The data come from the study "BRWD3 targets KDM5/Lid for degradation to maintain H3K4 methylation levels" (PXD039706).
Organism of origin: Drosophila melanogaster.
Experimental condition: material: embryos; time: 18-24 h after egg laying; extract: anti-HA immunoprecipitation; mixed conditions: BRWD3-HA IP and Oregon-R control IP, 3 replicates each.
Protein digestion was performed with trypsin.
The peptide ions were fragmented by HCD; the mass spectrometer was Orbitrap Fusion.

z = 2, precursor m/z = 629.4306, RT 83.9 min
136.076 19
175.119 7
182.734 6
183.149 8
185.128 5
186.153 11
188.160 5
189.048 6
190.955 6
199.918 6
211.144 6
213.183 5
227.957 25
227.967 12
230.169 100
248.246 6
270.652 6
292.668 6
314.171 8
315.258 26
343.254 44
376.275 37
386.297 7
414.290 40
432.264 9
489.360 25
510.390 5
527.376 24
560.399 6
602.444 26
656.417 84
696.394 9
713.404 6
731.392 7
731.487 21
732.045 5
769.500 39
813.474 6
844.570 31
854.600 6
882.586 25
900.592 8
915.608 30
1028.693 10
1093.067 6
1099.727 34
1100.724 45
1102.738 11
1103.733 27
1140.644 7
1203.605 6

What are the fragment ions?
185.128	AL internal
230.169	intact tag
314.171	ALE internal
315.258	a1+
343.254	b1+
376.275	y1+
386.297	a2+
414.290	b2+
489.360	y2+
527.376	b3+
602.444	y3+
656.417	b4+
731.487	y4+
769.500	b5+
844.570	y5+
882.586	b6+
915.608	y6+

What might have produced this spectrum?
(tmt)-LALELLK(tmt)
Probability: 0.90

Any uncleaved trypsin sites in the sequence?
Zero.

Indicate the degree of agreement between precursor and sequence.
The computed m/z is 629.4310; the error is therefore -0.6 ppm.